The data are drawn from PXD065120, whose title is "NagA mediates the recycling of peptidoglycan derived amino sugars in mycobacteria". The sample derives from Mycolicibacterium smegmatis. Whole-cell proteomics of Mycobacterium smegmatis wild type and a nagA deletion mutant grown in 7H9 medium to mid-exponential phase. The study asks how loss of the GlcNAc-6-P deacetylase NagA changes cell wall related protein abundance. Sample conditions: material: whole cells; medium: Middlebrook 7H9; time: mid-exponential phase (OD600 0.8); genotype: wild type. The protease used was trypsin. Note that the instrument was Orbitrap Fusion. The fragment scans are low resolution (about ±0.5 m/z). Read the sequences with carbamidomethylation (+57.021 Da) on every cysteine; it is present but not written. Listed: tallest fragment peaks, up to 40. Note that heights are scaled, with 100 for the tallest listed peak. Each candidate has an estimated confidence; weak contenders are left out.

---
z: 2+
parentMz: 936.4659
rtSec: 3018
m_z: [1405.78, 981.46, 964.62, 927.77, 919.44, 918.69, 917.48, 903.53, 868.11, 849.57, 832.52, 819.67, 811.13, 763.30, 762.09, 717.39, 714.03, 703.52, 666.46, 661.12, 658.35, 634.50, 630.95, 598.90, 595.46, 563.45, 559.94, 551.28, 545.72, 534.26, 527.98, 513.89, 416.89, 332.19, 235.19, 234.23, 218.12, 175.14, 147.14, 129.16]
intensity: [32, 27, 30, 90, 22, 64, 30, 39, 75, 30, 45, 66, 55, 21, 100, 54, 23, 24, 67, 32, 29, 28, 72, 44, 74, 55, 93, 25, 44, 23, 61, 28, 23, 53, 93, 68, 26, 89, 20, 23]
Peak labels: y1 +R 175.14, y6 717.39, y7 +D 832.52, y11^2 661.12, y13^2 +SD 762.09, y14^2 +D 819.67, y15^2 +P 868.11, b2 +HP 235.19, b15^2 849.57, b2-NH3 218.12, b3-H2O 332.19, b5-H2O 534.26, precursor-H2O^2 927.77
Top candidate: HPDSDIFLDDVTVSRR (90%)
Modified residues: none
Elemental formula: C80H126N24O28
Monoisotopic mass: 1870.9173 Da
Precursor mass error: -0.0 ppm
Bond coverage: 7 of 15
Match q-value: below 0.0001
Protein match: Glycogen accumulation regulator GarA (garA, A0QYG2)
Residues: 81-96
Precursor neutral mass: 1870.917 Da